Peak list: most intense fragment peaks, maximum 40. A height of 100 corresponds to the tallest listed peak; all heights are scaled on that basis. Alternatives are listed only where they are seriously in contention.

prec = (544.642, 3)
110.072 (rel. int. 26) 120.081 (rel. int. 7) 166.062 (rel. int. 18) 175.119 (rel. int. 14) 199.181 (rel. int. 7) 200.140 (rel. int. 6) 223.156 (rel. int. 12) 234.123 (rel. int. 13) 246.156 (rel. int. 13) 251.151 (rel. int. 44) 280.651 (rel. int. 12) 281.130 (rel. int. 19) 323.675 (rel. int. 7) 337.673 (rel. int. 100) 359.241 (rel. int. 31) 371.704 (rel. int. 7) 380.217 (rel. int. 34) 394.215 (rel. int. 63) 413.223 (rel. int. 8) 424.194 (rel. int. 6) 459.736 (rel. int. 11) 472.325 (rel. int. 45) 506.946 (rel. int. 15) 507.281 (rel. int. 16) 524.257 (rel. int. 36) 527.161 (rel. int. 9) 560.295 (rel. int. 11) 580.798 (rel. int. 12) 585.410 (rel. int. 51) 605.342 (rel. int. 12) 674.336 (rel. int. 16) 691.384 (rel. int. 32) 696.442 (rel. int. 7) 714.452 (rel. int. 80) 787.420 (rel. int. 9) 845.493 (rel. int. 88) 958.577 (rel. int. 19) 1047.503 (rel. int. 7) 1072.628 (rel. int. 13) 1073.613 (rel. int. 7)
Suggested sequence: LHATHNLMELLIAR (confidence 0.99)
Theoretical neutral mass: 1630.8977 Da
Matched intensity: 85%
Source protein: E3 ubiquitin-protein ligase SHPRH (SHPRH, Q149N8)
Peak identities: {"110.072": "imm H", "175.119": "y1", "223.156": "a2", "246.156": "y2", "251.151": "b2", "280.651": "b5^2+", "337.673": "b6^2+", "359.241": "y3", "394.215": "b7^2+", "424.194": "internal-ATHN", "459.736": "b8^2+", "472.325": "y4", "506.946": "y13^3+", "507.281": "y13^3+ 13C", "524.257": "b9^2+", "560.295": "b5", "580.798": "b10^2+", "585.410": "y5", "605.342": "y10^2+", "674.336": "b6", "691.384": "y12^2+", "696.442": "y6-H2O", "714.452": "y6", "787.420": "b7", "845.493": "y7", "958.577": "y8", "1047.503": "b9", "1072.628": "y9"}

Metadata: Biological source: Homo sapiens. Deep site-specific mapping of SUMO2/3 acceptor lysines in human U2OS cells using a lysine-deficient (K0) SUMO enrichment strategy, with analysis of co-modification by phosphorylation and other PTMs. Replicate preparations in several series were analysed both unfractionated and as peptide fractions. The proteins had been digested by trypsin. The technique used to fragment the peptides was HCD.